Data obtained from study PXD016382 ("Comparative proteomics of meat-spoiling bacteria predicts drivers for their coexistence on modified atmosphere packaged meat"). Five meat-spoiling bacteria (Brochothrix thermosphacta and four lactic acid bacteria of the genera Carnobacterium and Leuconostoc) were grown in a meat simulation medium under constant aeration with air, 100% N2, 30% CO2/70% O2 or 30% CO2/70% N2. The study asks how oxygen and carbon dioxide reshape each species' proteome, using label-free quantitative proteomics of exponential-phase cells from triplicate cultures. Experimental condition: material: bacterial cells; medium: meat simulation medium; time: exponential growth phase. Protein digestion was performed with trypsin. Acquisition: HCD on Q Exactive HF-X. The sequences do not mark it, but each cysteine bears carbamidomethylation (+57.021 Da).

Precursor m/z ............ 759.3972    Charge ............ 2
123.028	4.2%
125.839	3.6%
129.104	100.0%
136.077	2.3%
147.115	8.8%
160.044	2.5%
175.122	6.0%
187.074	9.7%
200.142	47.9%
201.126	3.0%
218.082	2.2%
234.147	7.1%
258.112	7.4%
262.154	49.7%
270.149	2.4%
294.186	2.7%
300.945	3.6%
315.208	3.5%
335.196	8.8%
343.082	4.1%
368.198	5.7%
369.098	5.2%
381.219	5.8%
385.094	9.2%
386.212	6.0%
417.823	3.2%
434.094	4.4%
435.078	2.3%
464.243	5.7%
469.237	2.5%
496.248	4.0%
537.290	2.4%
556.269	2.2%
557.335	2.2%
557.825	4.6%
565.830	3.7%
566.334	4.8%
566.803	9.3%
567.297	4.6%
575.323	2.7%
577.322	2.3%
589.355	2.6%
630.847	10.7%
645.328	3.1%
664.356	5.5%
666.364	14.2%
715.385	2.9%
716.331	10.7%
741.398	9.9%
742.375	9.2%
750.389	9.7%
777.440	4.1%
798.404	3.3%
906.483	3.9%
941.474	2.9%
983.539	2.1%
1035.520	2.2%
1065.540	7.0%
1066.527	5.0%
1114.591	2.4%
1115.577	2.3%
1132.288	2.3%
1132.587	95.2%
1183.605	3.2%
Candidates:
- GEAKPEELSIETSK (99%)
Formula: C64H108N16O26
Calculated monoisotopic mass: 1516.7621 Da
Precursor error: +11.7 ppm
Explained intensity: 57%
Bonds covered: 12 of 13
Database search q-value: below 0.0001
Measured neutral mass: 1516.780 Da
Peak identities: 147.115 is y1; 234.147 is y2; 335.196 is y3; 464.243 is y4; 577.322 is y5; 664.356 is y6; 777.440 is y7; 906.483 is y8; 1035.520 is y9; 1132.587 is y10; 566.803 is y10²⁺; 630.847 is y11²⁺; 666.364 is y12²⁺; 187.074 is b2; 258.112 is b3; 386.212 is b4; 941.474 is b9; 1183.605 is b11; 129.104 is y1-H2O; 1114.591 is y10-H2O; 1115.577 is y10-NH3; 368.198 is b4-H2O; 750.389 is p-H2O²⁺; 469.237 is internal PEEL; 556.269 is internal PEELS